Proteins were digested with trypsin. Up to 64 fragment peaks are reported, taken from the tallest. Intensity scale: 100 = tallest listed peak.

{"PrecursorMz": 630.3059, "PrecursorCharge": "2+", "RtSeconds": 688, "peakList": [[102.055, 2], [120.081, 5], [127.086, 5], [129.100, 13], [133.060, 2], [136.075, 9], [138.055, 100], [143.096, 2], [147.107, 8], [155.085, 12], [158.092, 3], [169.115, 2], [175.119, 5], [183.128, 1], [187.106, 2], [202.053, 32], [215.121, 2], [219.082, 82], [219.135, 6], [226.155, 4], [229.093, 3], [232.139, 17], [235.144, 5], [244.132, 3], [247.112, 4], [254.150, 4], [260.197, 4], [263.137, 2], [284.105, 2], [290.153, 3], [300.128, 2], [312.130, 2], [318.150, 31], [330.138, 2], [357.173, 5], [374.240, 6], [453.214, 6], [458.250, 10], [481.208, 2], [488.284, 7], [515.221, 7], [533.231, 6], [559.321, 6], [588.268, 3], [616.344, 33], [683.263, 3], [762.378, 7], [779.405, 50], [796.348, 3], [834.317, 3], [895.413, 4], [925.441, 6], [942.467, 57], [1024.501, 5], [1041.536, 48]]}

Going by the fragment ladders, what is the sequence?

With m/z 630.3059 and charge 2+, the precursor has a neutral mass of 1258.597 Da.

y series from the C-terminal end, starting value H2O + H+ (19.018):
y2 260.197: +241.179 = possibly K + L/I
y3 374.240: +114.043 = N
y4 488.284: +114.044 = N
y5 559.321: +71.037 = A
y6 616.344: +57.023 = G
y7 779.405: +163.061 = Y
y8 942.467: +163.062 = Y
y9 1041.536: +99.069 = V
What remains between the final y ion and the whole peptide (MH+)? 218.07 = possibly A + M(+15.99), or M + S

b-ion series, N-terminus onward, starting at 1.007 (a proton):
b2 219.082: +218.075 = possibly A + M(+15.99), or M + S
b3 318.150: +99.068 = V
b4 481.208: +163.058 = Y

Partial sequence: <gap 218.075>VYYGANN<gap 241.179>.

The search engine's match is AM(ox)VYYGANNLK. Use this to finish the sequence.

218.075 Da is AM(ox), whose residues add up to 218.073.
241.179 Da is LK, whose residues add up to 241.179.
Its calculated mass is 1258.602 Da, and the precursor gives 1258.597.

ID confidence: firm
Assigned peaks:
y2	260.197
y3	374.240
y4	488.284
y5	559.321
y6	616.344
y7	779.405
y8	942.467
y9	1041.536
b2	219.082
b3	318.150
b4	481.208
y7-NH3	762.378
y8-NH3	925.441
y9-NH3	1024.501
b3-CH4SO	254.150
a3	290.153
a4	453.214
int(NN)	229.093
int(VY-CO)	235.144
int(M(ox)V)	247.112
int(VY)	263.137
int(ANN)	300.128
Imm-Y	136.075